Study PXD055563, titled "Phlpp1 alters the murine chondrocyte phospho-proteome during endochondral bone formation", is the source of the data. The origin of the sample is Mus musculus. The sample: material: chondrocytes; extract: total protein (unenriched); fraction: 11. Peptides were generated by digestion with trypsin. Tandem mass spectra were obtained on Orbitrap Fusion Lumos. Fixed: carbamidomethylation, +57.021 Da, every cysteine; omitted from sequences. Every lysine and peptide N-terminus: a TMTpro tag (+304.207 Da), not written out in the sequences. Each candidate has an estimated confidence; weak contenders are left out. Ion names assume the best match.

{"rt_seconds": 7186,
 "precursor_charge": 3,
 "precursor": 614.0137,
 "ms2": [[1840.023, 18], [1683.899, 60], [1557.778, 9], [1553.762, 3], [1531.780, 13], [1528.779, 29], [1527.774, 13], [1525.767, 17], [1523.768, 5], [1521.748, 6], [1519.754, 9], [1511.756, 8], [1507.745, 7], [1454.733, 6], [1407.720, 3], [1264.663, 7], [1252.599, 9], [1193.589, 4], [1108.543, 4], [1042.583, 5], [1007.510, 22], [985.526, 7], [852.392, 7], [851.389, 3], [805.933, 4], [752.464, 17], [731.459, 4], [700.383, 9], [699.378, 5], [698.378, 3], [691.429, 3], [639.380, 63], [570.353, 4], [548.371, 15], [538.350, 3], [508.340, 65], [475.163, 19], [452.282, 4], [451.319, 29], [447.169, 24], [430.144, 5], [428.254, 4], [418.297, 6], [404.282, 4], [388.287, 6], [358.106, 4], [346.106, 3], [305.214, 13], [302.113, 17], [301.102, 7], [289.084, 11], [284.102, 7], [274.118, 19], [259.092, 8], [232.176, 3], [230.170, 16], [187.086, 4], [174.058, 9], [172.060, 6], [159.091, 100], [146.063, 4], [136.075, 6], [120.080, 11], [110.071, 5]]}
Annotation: 159.091 [imm. W], 451.319 [y1], 1007.510 [b6], 1840.023 [precursor], 548.371 [y2], 305.214 [tag ion], 120.080 [imm. F], 1193.589 [b7], 452.282 [b1]
Likeliest peptide: FTFGLDWVPK plus a sodium ion in place of a proton (+21.982 Da), site not determined
Match confidence: tentative